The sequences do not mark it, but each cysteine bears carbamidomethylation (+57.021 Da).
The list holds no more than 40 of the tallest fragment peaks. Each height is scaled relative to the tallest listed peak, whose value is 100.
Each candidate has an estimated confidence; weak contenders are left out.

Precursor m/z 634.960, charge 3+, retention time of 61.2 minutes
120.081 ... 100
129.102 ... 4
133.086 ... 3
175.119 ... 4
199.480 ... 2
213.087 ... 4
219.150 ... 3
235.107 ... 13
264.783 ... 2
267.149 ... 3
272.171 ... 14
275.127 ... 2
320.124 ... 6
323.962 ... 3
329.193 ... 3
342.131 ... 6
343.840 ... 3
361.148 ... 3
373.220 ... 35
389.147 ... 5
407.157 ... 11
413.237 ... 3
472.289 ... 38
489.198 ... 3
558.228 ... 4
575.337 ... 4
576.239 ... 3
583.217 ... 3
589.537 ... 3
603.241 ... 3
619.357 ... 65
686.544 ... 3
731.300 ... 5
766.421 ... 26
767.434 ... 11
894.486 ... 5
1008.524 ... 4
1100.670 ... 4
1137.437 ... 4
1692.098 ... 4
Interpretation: GDFSPDEFNQFFVTPR
Posterior probability: 99%
Other candidates: none close
Modifications: none; Chemical formula: C88H119N21O27; Matched intensity: 83%; Cleavages seen: 10 of 15; Source protein: Ubiquitin carboxyl-terminal hydrolase 10 (USP10, Q14694); Residues: 11-26; Species: Homo sapiens; Measured neutral mass: 1901.858 Da
Assignments: immonium F = 120.08, y1 = 175.12, PD internal = 213.09, FS internal = 235.11, y2 = 272.17, b3 = 320.12, PDE internal = 342.13, y3 = 373.22, b4-H2O = 389.15, b4 = 407.16, y4 = 472.29, PDEF internal = 489.20, PDEFN internal = 603.24, y5 = 619.36, PDEFNQ internal = 731.30, y6 = 766.42, y7 = 894.49, y8 = 1008.52, b10 = 1137.44

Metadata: Organism: Homo sapiens. Ions fragmented via HCD.